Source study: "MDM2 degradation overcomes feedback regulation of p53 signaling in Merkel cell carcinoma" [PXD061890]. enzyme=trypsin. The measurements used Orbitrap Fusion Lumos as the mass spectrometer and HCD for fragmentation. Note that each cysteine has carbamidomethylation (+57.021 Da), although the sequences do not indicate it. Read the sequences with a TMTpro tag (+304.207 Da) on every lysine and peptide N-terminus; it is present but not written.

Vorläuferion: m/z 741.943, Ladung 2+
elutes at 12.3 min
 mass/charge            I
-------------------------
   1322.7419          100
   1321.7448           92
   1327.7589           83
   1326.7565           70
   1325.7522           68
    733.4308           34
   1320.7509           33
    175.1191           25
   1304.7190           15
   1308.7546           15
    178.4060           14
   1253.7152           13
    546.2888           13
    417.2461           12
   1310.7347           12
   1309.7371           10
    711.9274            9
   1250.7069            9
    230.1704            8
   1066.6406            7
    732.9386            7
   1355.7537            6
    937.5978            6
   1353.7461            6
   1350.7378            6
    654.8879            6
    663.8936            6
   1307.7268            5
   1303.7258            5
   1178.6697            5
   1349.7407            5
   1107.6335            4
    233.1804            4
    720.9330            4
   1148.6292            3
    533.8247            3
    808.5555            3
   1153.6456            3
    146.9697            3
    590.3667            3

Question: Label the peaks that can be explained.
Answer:
| m/z | ion |
|---|---|
| 175.1191 | y1+ |
| 417.2461 | y3+ |
| 533.8247 | b4++ |
| 546.2888 | y4+ |
| 590.3667 | b5++ |
| 654.8879 | b6++ |
| 732.9386 | prec-H2O++ |
| 733.4308 | prec-NH3++ |
| 808.5555 | b2+ |
| 937.5978 | b3+ |
| 1066.6406 | b4+ |
| 1107.6335 | y6+ |

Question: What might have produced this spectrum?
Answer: AKEELER [good, 95%]

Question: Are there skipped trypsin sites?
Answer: It contains 1, located after K2.

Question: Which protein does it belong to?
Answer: Laminin subunit alpha-5 (LAMA5, O15230), residues 2450 to 2456 (shared; other genes: 2).

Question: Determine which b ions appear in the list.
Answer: b2, b3, b4, b5 and b6.